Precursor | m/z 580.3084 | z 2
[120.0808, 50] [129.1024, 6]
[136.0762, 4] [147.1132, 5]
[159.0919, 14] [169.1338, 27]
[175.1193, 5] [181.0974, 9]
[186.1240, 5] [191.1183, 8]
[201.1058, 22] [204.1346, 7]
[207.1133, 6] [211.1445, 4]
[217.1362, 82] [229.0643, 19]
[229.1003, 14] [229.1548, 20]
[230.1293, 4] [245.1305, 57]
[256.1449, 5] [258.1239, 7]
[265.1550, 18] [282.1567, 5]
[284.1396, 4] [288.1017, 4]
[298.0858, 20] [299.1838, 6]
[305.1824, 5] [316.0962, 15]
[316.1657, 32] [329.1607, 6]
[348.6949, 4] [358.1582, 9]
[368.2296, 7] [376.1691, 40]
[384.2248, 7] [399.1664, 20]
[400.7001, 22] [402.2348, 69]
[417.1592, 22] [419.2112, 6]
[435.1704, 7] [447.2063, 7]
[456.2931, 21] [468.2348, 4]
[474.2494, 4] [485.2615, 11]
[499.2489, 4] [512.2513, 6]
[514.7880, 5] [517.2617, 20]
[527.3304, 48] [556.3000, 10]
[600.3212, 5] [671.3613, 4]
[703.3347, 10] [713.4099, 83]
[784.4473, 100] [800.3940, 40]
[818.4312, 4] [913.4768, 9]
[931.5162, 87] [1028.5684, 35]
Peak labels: [(229.15, "y(2) +PI"), (456.29, "y(4) +AR"), (527.33, "y(5) +A"), (713.41, "y(6) +W"), (784.45, "y(7) +A"), (931.52, "y(8) +F"), (1028.57, "y(9) +P"), (514.79, "y(9) 2+"), (229.10, "b(2) +MP"), (376.17, "b(3) +F"), (447.21, "b(4) +A"), (211.14, "y(2)-H2O"), (368.23, "y(3)-NH3"), (348.69, "y(6)-NH3 2+"), (358.16, "b(3)-H2O"), (201.11, "a(2)"), (419.21, "a(4)"), (230.13, "internal AW-CO"), (245.13, "internal PF"), (258.12, "internal AW"), (299.18, "internal AAR"), (316.17, "internal PFA"), (329.16, "internal AWA"), (485.26, "internal WAAR"), (120.08, "immonium F"), (159.09, "immonium W")]
Plausible peptides:
  MPFAWAARPI (prob. 99%)
Theoretical neutral mass: 1158.6008 Da
Error: +1.2 ppm
Backbone bonds with an ion: 7 of 9
Taxon: Homo sapiens
Observed mass: 1158.602 Da
Stretches of unproven order: A7-R8, P9-I10

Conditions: Derived from Homo sapiens. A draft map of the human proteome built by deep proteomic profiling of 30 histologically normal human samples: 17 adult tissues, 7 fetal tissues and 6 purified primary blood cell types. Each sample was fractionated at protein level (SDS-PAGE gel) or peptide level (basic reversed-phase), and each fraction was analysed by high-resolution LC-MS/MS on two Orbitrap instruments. Conditions of this sample: clinical group: histologically normal; time: adult; material: monocytes; extract: basic reversed-phase peptide fractionation; method: basic reversed-phase fractionation, LTQ Orbitrap Elite; fraction: 06. Fragmentation | HCD.